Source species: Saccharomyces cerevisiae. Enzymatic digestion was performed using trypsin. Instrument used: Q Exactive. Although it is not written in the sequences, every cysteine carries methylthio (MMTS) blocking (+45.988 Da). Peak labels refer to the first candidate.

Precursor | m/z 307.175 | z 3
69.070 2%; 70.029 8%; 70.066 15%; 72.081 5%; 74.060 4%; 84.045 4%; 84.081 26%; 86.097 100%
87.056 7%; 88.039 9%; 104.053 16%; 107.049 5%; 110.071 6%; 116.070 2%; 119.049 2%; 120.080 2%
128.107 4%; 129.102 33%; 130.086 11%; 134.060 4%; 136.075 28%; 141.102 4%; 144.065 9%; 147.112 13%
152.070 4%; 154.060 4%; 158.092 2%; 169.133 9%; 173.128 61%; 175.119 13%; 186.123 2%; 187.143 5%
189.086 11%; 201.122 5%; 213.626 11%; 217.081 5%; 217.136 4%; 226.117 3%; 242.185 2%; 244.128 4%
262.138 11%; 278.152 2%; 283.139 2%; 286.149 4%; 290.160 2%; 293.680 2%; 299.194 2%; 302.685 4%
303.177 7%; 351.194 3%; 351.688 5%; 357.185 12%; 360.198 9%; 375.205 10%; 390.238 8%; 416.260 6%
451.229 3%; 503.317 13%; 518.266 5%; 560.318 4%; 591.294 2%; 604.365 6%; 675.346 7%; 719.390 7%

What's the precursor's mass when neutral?
From (m/z − 1.00728) × 3 we get 918.503 Da.

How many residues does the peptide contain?
A total of 8 residues.

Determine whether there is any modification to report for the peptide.
None to report.

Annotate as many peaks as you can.
imm L/I 86.097 | a2 173.128 | y1-H2O 129.102 | imm K-NH3 84.081 | y1 147.112 | y4 503.317 | y1-NH3 130.086 | y2 262.138 | internal-DT-CO 189.086 | imm D 88.039 | y6 2+ 360.198 | y3 390.238 | y6 719.390 | y5 604.365 | b2 201.122 | internal-DT 217.081 | y6-NH3 2+ 351.688 | y5 2+ 302.685 | y1 2+ 74.060 | y2-H2O 244.128 | y6-H2O 2+ 351.194 | y5-H2O 2+ 293.680 | internal-LK 242.185

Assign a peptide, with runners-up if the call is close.
SIDTLKDK (near certain)

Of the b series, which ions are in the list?
b2.

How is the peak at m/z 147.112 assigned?
m/z: 147.112 | Ion: y1 | Description: the last residue (K), charge 1+

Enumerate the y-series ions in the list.
y1, y2, y3, y4, y5 and y6.

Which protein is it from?
Eukaryotic translation initiation factor 5B (FUN12, P39730), residues 971 to 978.